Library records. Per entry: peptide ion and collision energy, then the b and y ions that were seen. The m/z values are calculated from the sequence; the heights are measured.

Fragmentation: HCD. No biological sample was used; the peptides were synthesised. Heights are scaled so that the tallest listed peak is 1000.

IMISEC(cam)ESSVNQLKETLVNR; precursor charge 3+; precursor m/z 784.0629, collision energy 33
175.12, 160 y1;
245.13, 1000 b2;
289.16, 170 y2;
358.22, 90 b3;
388.23, 160 y3;
430.25, 30 y7++;
501.31, 120 y4;
602.36, 330 y5;
607.85, 110 y10++;
657.38, 60 y11++;
700.90, 130 y12++;
731.40, 470 y6;
744.41, 340 y13++;
808.93, 220 y14++;
859.50, 440 y7;
888.95, 490 y15++;
953.47, 320 y16++;
972.58, 250 y8;
996.99, 910 y17++;
1053.53, 370 y18++;
1100.64, 150 y9;
1119.05, 40 y19++;
1214.69, 400 y10;
1313.75, 90 y11;
1400.79, 90 y12;
1487.82, 90 y13

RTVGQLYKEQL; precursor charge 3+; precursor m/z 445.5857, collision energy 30
132.10, 180 y1;
207.63, 30 b4++;
258.16, 100 b2;
260.16, 40 y2;
271.66, 60 b5++;
357.22, 350 b3;
389.20, 30 y3;
414.25, 530 b4;
517.30, 180 y4;
538.30, 120 b9++;
539.30, 20 y9++;
542.30, 1000 b5;
602.33, 110 b10++;
655.39, 210 b6;
680.36, 320 y5;
793.45, 90 y6;
818.45, 200 b7

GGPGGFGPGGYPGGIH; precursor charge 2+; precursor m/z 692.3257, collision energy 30
156.08, 470 y1;
212.10, 170 b3;
269.12, 150 b4;
326.15, 290 b5;
326.18, 70 y3;
383.20, 50 y4;
427.71, 70 y9++;
456.22, 120 y10++;
473.21, 360 b6;
480.26, 1000 y5;
529.76, 40 y11++;
530.24, 140 b7;
635.30, 710 y14++;
643.32, 90 y6;
663.81, 100 y15++;
700.34, 140 y7;
757.36, 150 y8;
854.42, 670 y9;
904.39, 70 b11;
911.44, 890 y10;
1058.51, 190 y11;
1115.53, 180 y12;
1172.55, 120 y13;
1228.57, 50 b15

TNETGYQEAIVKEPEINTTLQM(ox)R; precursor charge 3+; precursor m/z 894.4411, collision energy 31
175.12, 130 y1;
216.10, 1000 b2;
345.14, 410 b3;
446.19, 110 b4;
450.21, 130 y3;
503.21, 60 b5;
563.30, 110 y4;
609.81, 170 y10++;
664.34, 160 y5;
666.27, 50 b6;
738.38, 220 y12++;
765.39, 170 y6;
787.91, 150 y13++;
844.46, 60 y14++;
879.44, 350 y7;
879.97, 80 y15++;
923.37, 40 b8;
944.50, 100 y16++;
992.52, 200 y8;
1008.53, 100 y17++;
1090.06, 100 y18++;
1118.57, 210 y19++;
1121.56, 100 y9;
1169.09, 180 y20++;
1218.61, 900 y10;
1233.61, 120 y21++;
1347.66, 310 y11;
1463.70, 60 b13;
1475.75, 220 y12;
1574.82, 160 y13

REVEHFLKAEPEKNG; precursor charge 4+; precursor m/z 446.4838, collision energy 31
190.08, 133 y2;
272.64, 733 y5++;
286.15, 117 b2;
318.18, 300 y3;
326.16, 883 b5++;
329.18, 33 y9+++;
370.87, 150 b9+++;
385.22, 333 b3;
399.70, 817 b6++;
413.89, 367 b10+++;
423.89, 167 y11+++;
436.73, 100 y8++;
446.24, 400 b11+++;
456.24, 667 b7++;
489.25, 133 b12+++;
493.27, 83 y9++;
514.26, 1000 b4;
520.29, 283 b8++;
531.95, 133 b13+++;
544.27, 967 y5;
555.81, 267 b9++;
566.80, 167 y10++;
620.33, 250 b10++;
635.33, 83 y11++;
651.32, 367 b5;
673.32, 50 y6;
744.35, 67 y7;
798.39, 100 b6;
872.45, 33 y8;
911.47, 117 b7

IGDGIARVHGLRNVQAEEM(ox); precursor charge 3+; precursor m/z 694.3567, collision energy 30
166.05, 840 y1;
171.11, 80 b2;
286.14, 30 b3;
295.10, 160 y2;
343.16, 50 b4;
460.26, 30 b9++;
495.18, 40 y4;
623.36, 20 b12++;
680.38, 50 b13++;
729.92, 100 b14++;
793.95, 360 b15++;
813.41, 50 y14++;
829.47, 340 b16++;
869.95, 80 y15++;
893.99, 1000 b17++;
898.47, 80 y16++;
955.98, 110 y17++;
958.51, 850 b18++;
984.49, 290 y18++

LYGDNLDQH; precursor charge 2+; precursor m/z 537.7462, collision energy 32
156.08, 290 y1;
277.15, 140 b2;
284.14, 170 y2;
334.18, 30 b3;
371.16, 40 y6++;
399.16, 330 y3;
512.25, 40 y4;
626.29, 160 y5;
741.32, 140 y6;
798.34, 1000 y7;
961.40, 310 y8

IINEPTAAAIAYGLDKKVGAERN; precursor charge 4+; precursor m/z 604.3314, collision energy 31
133.06, 60 y1;
227.18, 240 b2;
289.16, 20 y2;
341.22, 100 b3;
387.22, 20 y7++;
450.58, 30 y12+++;
451.26, 80 y8++;
470.26, 50 b4;
474.26, 40 y13+++;
489.24, 10 y4;
508.78, 10 y9++;
511.95, 30 y14+++;
535.63, 20 y15+++;
546.26, 100 y5;
559.31, 20 y16+++;
565.32, 20 y10++;
567.31, 30 b5;
582.99, 30 y17+++;
593.83, 200 y11++;
616.67, 30 y18+++;
645.33, 90 y6;
649.02, 1000 y19+++;
675.36, 320 y12++;
692.04, 20 y20+++;
710.88, 440 y13++;
730.05, 20 y21+++;
739.40, 40 b7;
767.42, 230 y14++;
773.43, 60 y7;
802.94, 230 y15++;
810.44, 60 b8;
838.46, 210 y16++;
873.98, 190 y17++;
881.47, 80 b9;
901.52, 50 y8;
924.50, 150 y18++;
973.03, 560 y19++;
1016.55, 10 y9;
1037.55, 20 y20++;
1186.65, 20 y11

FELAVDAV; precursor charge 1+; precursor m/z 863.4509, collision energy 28
189.12, 80 y2;
277.12, 870 b2;
304.15, 90 y3;
390.20, 1000 b3;
403.22, 70 y4;
461.24, 910 b4;
474.26, 40 y5;
560.31, 200 b5;
587.34, 60 y6;
675.33, 190 b6;
746.37, 110 b7

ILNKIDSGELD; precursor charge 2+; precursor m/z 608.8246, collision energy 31
134.04, 170 y1;
227.18, 390 b2;
247.13, 730 y2;
341.22, 70 b3;
421.24, 10 b8++;
469.31, 120 b4;
485.76, 180 b9++;
520.22, 20 y5;
542.31, 20 b10++;
582.40, 130 b5;
635.25, 10 y6;
697.42, 110 b6;
748.34, 30 y7;
784.46, 50 b7;
841.48, 110 b8;
876.43, 60 y8;
970.52, 1000 b9;
990.47, 440 y9;
1083.60, 20 b10;
1103.56, 120 y10

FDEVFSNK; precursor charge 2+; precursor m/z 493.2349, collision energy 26
147.11, 40 y1;
248.13, 10 y4++;
261.16, 110 y2;
263.10, 770 b2;
348.19, 300 y3;
392.15, 400 b3;
491.21, 110 b4;
495.26, 740 y4;
594.32, 460 y5;
638.28, 20 b5;
723.37, 1000 y6;
838.39, 820 y7

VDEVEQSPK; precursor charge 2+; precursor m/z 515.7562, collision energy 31
147.11, 40 y1;
215.10, 720 b2;
244.17, 260 y2;
331.20, 260 y3;
344.15, 390 b3;
344.19, 20 y6++;
408.71, 10 y7++;
443.21, 50 b4;
459.26, 210 y4;
466.22, 20 y8++;
588.30, 670 y5;
687.37, 550 y6;
816.41, 790 y7;
931.44, 1000 y8

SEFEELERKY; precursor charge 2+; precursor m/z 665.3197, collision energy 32
182.08, 90 y1;
217.08, 980 b2;
310.18, 70 y2;
364.15, 210 b3;
419.23, 50 y6++;
466.28, 290 y3;
483.75, 130 y7++;
493.19, 80 b4;
557.28, 700 y8++;
574.78, 60 b9++;
595.32, 400 y4;
621.80, 100 y9++;
622.24, 40 b5;
708.40, 620 y5;
837.45, 1000 y6;
966.49, 890 y7;
1020.46, 60 b8;
1113.56, 750 y8;
1148.56, 30 b9

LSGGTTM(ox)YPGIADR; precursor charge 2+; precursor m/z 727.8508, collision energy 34
175.12, 230 y1;
201.12, 60 b2;
290.15, 50 y2;
315.17, 20 b4;
361.18, 160 y3;
396.21, 10 y7++;
474.27, 30 y4;
520.25, 20 y9++;
531.29, 110 y5;
628.34, 1000 y6;
791.40, 390 y7;
938.44, 120 y8;
1039.49, 100 y9;
1140.54, 20 y10;
1197.56, 10 y11;
1254.58, 40 y12;
1341.61, 20 y13